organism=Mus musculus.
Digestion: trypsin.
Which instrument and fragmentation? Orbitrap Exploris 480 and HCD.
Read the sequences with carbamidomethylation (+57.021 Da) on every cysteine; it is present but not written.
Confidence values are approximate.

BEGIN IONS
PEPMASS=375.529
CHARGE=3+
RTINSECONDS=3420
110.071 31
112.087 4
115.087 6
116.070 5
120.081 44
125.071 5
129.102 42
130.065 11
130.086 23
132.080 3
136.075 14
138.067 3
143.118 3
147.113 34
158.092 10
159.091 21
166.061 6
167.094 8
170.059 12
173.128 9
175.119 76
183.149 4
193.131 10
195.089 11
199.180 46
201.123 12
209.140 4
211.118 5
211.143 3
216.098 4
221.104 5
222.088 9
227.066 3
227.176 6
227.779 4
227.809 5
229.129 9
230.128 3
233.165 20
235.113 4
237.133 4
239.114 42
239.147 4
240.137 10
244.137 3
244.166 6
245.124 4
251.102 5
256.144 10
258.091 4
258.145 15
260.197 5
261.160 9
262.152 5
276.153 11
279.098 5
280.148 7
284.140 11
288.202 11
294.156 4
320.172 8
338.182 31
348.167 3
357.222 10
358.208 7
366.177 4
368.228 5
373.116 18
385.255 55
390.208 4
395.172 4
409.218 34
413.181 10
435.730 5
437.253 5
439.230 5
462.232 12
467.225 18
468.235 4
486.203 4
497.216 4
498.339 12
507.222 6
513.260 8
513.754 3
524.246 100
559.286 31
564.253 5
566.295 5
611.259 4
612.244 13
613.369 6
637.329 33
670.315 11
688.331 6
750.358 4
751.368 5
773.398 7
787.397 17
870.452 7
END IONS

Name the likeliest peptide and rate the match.
* VTHVEPWEK, secure

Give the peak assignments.
147.113: y1 | 276.153: y2 | 462.232: y3 | 559.286: y4 | 280.148: y4++ | 688.331: y5 | 787.397: y6 | 513.260: y8++ | 201.123: b2 | 338.182: b3 | 437.253: b4 | 566.295: b5 | 129.102: y1-H2O | 130.086: y1-NH3 | 258.145: y2-H2O | 670.315: y5-H2O | 320.172: b3-H2O | 173.128: a2 | 348.167: int(HVE-H2O) | 366.177: int(HVE) | 395.172: int(EPW-H2O) | 413.181: int(EPW) | 467.225: int(THVE) | 110.071: immonium H | 159.091: immonium W
Further peaks fit a co-eluting peptide: QKPCDLPLR (3+), giving 175.119: y1 | 288.202: y2 | 385.255: y3 | 498.339: y4 | 613.369: y5 | 773.398: y6 | 870.452: y7